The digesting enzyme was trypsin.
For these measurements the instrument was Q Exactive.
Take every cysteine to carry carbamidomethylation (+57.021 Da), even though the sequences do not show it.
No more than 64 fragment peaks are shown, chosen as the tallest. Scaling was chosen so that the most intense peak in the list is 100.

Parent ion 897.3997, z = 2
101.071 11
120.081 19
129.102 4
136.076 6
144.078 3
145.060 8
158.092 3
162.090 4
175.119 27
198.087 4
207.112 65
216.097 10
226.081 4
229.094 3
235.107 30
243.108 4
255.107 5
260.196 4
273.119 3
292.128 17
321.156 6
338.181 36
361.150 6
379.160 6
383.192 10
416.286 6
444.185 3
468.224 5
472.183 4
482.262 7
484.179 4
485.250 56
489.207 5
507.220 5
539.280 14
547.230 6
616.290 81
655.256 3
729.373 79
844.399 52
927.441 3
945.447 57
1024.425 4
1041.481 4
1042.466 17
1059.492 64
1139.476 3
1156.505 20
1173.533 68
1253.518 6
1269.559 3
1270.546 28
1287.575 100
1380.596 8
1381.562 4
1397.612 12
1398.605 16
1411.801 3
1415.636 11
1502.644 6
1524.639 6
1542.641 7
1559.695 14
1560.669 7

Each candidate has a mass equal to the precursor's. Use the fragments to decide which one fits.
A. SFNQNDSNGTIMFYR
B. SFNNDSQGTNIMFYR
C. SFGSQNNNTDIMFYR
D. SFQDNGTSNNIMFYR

Pick C, SFGSQNNNTDIMFYR. Looking at matched b and y ions, we get 7 for A, 7 for B, 16 for C and 7 for D.

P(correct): 99%
Fragment matches: y10+ (1287.575), y4+ (616.290), y5+ (729.373), y9+ (1173.533), a2+ (207.112), y8+ (1059.492), y7+ (945.447), y3+ (485.250), y6+ (844.399), y2+ (338.181), b2+ (235.107), y10-NH3+ (1270.546), y1+ (175.119), y9-NH3+ (1156.505), F immonium (120.081), b3+ (292.128), y8-NH3+ (1042.466), y11-NH3+ (1398.605), y13+ (1559.695), y11-H2O+ (1397.612), y11+ (1415.636), Q immonium (101.071), internal SQ (216.097), internal GS (145.060), y2-NH3+ (321.156), b4+ (379.160), Y immonium (136.076), b4-H2O+ (361.150), y3-NH3+ (468.224), b5-H2O+ (489.207), internal GSQ-H2O (255.107), b5+ (507.220), internal QN (243.108), internal SQ-H2O (198.087), y8-H2O+ (1041.481), y7-H2O+ (927.441), y1-NH3+ (158.092), internal NN (229.094), internal SQNN (444.185), internal GSQ (273.119), y10-H2O+ (1269.559)